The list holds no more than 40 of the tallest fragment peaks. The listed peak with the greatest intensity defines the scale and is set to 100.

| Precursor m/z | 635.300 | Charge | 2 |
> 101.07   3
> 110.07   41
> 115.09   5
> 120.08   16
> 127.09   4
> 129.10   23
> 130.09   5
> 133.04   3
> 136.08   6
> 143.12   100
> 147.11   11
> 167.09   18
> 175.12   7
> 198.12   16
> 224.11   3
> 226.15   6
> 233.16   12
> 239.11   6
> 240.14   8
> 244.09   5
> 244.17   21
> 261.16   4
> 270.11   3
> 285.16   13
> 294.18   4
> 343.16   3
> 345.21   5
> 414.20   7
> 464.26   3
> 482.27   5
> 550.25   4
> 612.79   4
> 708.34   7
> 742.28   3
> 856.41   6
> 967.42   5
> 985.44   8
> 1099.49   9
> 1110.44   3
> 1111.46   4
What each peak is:
110.07,imm(H)
129.10,y1-H2O
130.09,y1-NH3
133.04,imm(C(cam))
143.12,a1
147.11,y1
226.15,y2-H2O
239.11,internal HT
244.09,internal NE
244.17,y2
285.16,b2
345.21,y3
414.20,b3
464.26,y4-H2O
482.27,y4
550.25,y9 2+
967.42,y8-H2O
985.44,y8
1099.49,y9
Suggested sequence: (+57.02)-LNEC(+57.02)VDHTPK - 85%
Monoisotopic mass: 1268.5819 Da; Share of listed intensity explained: 67%; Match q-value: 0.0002; Protein: Glutathione S-transferase omega-1 (GSTO1, P78417); Location: 189-198; Taxon: Homo sapiens; Precursor neutral mass: 1268.585 Da; Stretches of unproven order: C4-D6

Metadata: The sample under study is from Homo sapiens. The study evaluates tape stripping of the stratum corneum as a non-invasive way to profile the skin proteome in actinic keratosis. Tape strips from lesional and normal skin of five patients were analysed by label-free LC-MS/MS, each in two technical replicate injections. Sample details: material: skin stratum corneum (tape strip); clinical group: actinic keratosis lesion. Digested with trypsin. Acquired on Q Exactive with HCD.